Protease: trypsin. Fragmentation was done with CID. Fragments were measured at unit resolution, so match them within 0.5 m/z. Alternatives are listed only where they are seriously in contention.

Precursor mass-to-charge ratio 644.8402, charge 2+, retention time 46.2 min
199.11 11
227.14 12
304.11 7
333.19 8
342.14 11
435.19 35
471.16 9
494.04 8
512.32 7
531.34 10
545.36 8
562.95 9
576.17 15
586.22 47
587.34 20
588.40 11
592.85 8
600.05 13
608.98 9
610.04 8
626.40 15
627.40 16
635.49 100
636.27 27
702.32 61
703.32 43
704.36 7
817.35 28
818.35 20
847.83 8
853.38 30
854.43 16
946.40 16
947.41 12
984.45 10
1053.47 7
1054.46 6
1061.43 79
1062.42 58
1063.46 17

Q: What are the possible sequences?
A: LLDEDGTLVSAR
Probability: 0.99

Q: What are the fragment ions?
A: precursor-H2O 2+ at 635.49 | y10 at 1062.42 | b5 at 586.22 | y7 at 703.32 | b5 13C at 587.34 | y8 at 818.35 | y10 13C at 1063.46 | b2 at 227.14 | y9 at 947.41 | a2 at 199.11 | b3 at 342.14 | b4 at 471.16 | y3 at 333.19 | y5 at 545.36 | y7 13C at 704.36